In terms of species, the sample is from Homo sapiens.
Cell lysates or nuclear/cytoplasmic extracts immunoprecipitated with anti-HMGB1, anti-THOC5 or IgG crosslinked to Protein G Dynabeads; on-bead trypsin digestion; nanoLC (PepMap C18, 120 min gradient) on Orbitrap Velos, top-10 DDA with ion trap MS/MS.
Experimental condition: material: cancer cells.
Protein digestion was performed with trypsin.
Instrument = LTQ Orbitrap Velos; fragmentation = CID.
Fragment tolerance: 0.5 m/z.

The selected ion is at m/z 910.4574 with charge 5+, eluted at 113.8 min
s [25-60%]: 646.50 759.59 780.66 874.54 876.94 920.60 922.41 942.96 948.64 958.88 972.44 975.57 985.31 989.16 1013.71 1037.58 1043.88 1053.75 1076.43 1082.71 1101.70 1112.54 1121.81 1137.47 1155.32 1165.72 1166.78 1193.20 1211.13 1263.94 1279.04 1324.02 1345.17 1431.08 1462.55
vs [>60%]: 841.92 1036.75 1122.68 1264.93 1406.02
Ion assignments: 646.50 -> y5, 759.59 -> y6 +L, 922.41 -> y7 +Y, 1036.75 -> y8 +N, 1165.72 -> y9 +E, 876.94 -> y21-H2O 3+ or b24-H2O 3+, 1324.02 -> y21 2+ or b24 2+, 1037.58 -> y8 iso1
Top hit: LTIVDAVGFGDQINKDESYRPIVDYIDAQFENYLQEELK (possible)
Neutral mass: 4547.251 Da